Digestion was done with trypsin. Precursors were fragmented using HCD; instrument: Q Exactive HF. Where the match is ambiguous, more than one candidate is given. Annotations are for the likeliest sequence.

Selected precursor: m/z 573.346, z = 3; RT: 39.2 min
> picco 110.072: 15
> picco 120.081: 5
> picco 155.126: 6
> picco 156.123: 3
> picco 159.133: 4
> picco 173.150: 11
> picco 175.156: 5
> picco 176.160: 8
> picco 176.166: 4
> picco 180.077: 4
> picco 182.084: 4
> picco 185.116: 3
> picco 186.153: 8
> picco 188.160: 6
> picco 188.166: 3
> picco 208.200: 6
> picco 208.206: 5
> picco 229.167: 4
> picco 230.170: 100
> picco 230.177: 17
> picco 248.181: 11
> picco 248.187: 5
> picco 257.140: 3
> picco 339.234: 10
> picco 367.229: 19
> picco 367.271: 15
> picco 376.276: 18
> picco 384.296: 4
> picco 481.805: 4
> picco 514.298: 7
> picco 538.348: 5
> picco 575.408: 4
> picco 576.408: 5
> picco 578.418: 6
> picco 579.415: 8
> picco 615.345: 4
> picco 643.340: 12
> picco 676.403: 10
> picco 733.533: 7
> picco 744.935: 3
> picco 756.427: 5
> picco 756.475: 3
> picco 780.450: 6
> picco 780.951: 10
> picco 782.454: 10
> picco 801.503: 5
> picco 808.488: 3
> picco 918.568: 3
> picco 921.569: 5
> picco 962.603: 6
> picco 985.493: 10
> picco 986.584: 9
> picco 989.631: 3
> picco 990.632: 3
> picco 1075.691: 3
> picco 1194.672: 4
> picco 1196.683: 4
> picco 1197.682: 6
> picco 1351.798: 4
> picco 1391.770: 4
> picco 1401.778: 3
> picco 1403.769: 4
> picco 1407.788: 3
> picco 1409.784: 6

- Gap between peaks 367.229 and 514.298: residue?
  The spacing comes out at 147.069. That corresponds to phenylalanine (F), residue mass 147.068.

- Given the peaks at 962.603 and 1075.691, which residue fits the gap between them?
  With a residue mass of 113.084, leucine or isoleucine (L/I) matches the gap of 113.088.

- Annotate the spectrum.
  110.07 Imm-H, 120.08 Imm-F, 230.17 cleaved tag, 339.23 a1, 367.23 b1, 367.27 y2²⁺, 376.28 y1, 481.81 y5²⁺, 514.30 b2, 538.35 y6²⁺, 615.35 a3, 643.34 b3, 676.40 y8²⁺, 733.53 y2, 756.43 b4, 962.60 y5, 985.49 b7, 1075.69 y6, 1351.80 y8

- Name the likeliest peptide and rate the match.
  #1 [+229.1629]-HFELGGDK[+229.1629]K[+229.1629] - very high

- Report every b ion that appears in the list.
  b1, b2, b3, b4 and b7.